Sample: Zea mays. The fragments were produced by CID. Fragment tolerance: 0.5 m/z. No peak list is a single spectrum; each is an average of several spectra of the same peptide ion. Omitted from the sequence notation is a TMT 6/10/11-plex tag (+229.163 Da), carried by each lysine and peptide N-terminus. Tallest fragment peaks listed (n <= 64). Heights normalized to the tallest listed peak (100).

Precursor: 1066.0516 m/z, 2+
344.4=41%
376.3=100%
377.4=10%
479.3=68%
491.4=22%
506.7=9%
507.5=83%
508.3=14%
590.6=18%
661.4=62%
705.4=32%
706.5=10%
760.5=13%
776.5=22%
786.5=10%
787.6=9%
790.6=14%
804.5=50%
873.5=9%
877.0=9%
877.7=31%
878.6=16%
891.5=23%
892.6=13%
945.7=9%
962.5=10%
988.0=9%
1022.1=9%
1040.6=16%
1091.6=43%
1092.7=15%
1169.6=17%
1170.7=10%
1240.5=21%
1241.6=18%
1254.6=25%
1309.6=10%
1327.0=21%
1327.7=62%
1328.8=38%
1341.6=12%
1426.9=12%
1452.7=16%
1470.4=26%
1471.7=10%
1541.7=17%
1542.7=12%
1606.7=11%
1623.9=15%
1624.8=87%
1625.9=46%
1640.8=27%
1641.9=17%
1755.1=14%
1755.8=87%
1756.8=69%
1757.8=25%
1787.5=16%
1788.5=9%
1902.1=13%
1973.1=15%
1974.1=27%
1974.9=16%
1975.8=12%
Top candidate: NYPTVSAEYSEAVDK
Reliability: secure
Explained intensity: 79%
Backbone bonds with an ion: 13 of 14
Fragment ions: 376.3 = y1 | 491.4 = y2 | 590.6 = y3 | 661.4 = y4 | 790.6 = y5 | 1040.6 = y7 | 1169.6 = y8 | 1240.5 = y9 | 1327.7 = y10 | 1426.9 = y11 | 1624.8 = y13 | 344.4 = b1 | 507.5 = b2 | 705.4 = b4 | 804.5 = b5 | 891.5 = b6 | 962.5 = b7 | 1091.6 = b8 | 1254.6 = b9 | 1341.6 = b10 | 1541.7 = b12 | 1640.8 = b13 | 1755.8 = b14 | 1309.6 = y10-H2O | 786.5 = b5-H2O | 873.5 = b6-H2O | 1452.7 = b11-H2O | 479.3 = a2 | 776.5 = a5 | 377.4 = y1 iso1 | 508.3 = b2 iso1 | 706.5 = b4 iso1 | 892.6 = b6 iso1 | 1092.7 = b8 iso1 | 1170.7 = y8 iso1 | 1241.6 = y9 iso1 | 1328.8 = y10 iso1 | 1542.7 = b12 iso1 | 1625.9 = y13 iso1 | 1641.9 = b13 iso1 | 1756.8 = b14 iso1